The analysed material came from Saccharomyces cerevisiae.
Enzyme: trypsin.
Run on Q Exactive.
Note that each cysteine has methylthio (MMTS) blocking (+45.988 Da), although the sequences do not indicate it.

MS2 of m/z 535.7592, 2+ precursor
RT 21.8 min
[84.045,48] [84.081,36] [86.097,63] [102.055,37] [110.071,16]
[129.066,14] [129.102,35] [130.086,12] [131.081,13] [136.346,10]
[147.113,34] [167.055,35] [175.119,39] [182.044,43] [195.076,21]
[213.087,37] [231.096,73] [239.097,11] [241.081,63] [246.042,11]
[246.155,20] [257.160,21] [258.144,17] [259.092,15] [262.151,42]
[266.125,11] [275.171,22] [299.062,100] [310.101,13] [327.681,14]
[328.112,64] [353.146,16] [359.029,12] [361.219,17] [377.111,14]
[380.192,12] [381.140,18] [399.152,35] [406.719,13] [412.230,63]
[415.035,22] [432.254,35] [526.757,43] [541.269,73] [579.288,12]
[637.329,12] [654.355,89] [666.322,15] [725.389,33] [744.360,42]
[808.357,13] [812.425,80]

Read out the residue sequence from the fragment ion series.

The precursor ion (m/z 535.7592, charge 2+) has a neutral mass of 1069.504 Da.

Series: y; read from: C-terminus; start: water plus a proton (19.018):
y1 147.113: +128.095 = K
y2 275.171: +128.058 = Q
y3 412.230: +137.059 = H
y4 541.269: +129.039 = E
y5 654.355: +113.086 = L/I
y6 725.389: +71.034 = A
y7 812.425: +87.036 = S
Difference between MH+ and the last y ion: 258.09 = perhaps E + E

Reading, N- to C-terminus: <258.09>SALEHQK (unresolved stretches are given as masses). Leu and Ile weigh the same, so both are written L.

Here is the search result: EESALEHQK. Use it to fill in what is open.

EE accounts for the 258.09 gap (calc. 258.085).
Peptide mass: 1069.504 Da (calculated).

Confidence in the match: 0.99
Assignments: 654.355: y5 | 812.425: y7 | 541.269: y4 | 231.096: a2 | 328.112: b3-H2O | 412.230: y3 | 241.081: b2-H2O | 86.097: immonium L/I | 84.045: immonium E-H2O | 526.757: precursor-H2O(2+) | 102.055: a1 | 84.081: immonium K-NH3 | 129.102: y1-H2O | 399.152: b4-H2O | 147.113: y1 | 725.389: y6 | 275.171: y2 | 257.160: y2-H2O | 258.144: y2-NH3 | 110.071: immonium H | 259.092: b2 | 327.681: y5(2+) | 406.719: y7(2+) | 130.086: y1-NH3 | 637.329: y5-NH3 | 380.192: LEH internal | 266.125: HQ internal
Further peaks fit a co-eluting peptide: DM(+15.99)NDM(+15.99)AVSR [z=2] - 175.119: y1 | 262.151: y2 | 361.219: y3 | 377.111: b3 | 432.254: y4 | 579.288: y5 | 808.357: y7